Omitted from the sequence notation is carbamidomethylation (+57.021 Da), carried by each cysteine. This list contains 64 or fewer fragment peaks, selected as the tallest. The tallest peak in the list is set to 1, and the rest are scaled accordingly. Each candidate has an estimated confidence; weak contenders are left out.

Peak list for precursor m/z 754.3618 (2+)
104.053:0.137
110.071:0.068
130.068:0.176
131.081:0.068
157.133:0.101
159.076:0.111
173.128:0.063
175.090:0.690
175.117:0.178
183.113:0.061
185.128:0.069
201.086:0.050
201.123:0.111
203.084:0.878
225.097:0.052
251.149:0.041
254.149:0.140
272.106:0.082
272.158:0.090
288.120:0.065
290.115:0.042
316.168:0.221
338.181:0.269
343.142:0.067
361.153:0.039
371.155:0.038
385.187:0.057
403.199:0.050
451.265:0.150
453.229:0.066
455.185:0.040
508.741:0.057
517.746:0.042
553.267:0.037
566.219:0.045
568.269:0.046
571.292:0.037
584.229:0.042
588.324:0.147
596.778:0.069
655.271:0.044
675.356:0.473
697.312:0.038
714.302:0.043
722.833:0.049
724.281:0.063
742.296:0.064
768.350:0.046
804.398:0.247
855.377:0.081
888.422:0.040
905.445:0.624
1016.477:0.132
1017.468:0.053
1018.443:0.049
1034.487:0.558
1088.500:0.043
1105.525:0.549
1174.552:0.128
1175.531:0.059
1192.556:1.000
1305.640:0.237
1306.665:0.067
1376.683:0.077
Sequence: MALSAETESHIYR
Match confidence: 99%
PTMs: none
Calculated monoisotopic mass: 1506.7137 Da
Explained intensity: 88%
Bond coverage: 12 of 12
Measured neutral mass: 1506.709 Da
Peak identities:
175.117 y1+
338.181 y2+
451.265 y3+
588.324 y4+
675.356 y5+
804.398 y6+
905.445 y7+
453.229 y7++
1034.487 y8+
517.746 y8++
1105.525 y9+
553.267 y9++
1192.556 y10+
596.778 y10++
1305.640 y11+
1376.683 y12+
203.084 b2+
316.168 b3+
403.199 b4+
571.292 y4-NH3+
888.422 y7-NH3+
1016.477 y8-H2O+
1017.468 y8-NH3+
508.741 y8-H2O++
1088.500 y9-NH3+
1174.552 y10-H2O+
1175.531 y10-NH3+
385.187 b4-H2O+
175.090 a2+
131.081 int. SA-CO
157.133 int. AL-CO
159.076 int. SA
173.128 int. LS-CO
183.113 int. LS-H2O
185.128 int. AL
201.086 int. AE
201.123 int. LS
225.097 int. SH
251.149 int. HI
254.149 int. ALS-H2O
272.158 int. ALS
288.120 int. SAE
455.185 int. TESH
104.053 imm M
110.071 imm H

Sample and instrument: The sample: run type: standard. Method used for fragmentation: HCD. Source: synthetic peptides.